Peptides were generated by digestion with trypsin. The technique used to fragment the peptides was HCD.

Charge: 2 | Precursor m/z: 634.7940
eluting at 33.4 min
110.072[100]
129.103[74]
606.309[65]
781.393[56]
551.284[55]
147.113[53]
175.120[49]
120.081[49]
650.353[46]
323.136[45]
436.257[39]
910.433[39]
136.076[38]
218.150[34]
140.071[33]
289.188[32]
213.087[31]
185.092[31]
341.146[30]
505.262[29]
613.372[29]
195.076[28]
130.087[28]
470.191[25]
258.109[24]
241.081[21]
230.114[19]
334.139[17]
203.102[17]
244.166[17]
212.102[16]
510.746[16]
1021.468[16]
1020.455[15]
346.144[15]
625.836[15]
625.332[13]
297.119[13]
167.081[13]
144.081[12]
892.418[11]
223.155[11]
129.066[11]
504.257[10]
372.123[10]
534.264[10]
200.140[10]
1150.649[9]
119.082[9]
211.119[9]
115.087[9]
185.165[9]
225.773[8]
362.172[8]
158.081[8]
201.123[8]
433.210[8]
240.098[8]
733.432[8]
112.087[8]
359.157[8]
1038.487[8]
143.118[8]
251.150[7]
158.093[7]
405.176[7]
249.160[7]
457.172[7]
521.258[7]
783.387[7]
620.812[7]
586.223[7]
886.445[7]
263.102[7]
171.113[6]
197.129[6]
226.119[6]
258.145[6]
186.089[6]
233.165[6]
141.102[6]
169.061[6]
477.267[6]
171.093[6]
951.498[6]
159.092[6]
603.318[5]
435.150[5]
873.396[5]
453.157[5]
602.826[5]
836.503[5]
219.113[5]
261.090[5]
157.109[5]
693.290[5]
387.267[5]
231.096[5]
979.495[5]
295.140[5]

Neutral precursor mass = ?
It comes to 1267.573 Da, via (m/z − 1.00728) × 2.

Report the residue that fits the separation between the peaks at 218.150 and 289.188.
The interval measures 71.038 and matches alanine (A), residue mass 71.037.

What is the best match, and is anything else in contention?
ETQEMVDFAAK (prob. 0.99)

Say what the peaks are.
m/z 120.081: immonium F
m/z 129.103: y1-H2O
m/z 130.087: y1-NH3
m/z 147.113: y1
m/z 200.140: y2-H2O
m/z 201.123: y2-NH3
m/z 203.102: a2
m/z 213.087: b2-H2O
m/z 218.150: y2
m/z 231.096: b2
m/z 289.188: y3
m/z 334.139: internal DFA
m/z 341.146: b3-H2O
m/z 346.144: internal MVD
m/z 359.157: b3
m/z 362.172: internal VDF
m/z 405.176: internal DFAA
m/z 433.210: internal VDFA
m/z 436.257: y4
m/z 470.191: b4-H2O
m/z 510.746: y9-H2O(2+)
m/z 551.284: y5
m/z 650.353: y6
m/z 781.393: y7
m/z 892.418: y8-H2O
m/z 910.433: y8
m/z 1021.468: y9-NH3
m/z 1038.487: y9

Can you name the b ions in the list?
b2 and b3.

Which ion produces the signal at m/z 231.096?
mz=231.096; ion=b2; description=the first 2 residues (ET), charge 1+

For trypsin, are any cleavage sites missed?
No, none.

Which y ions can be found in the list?
y1, y2, y3, y4, y5, y6, y7, y8 and y9.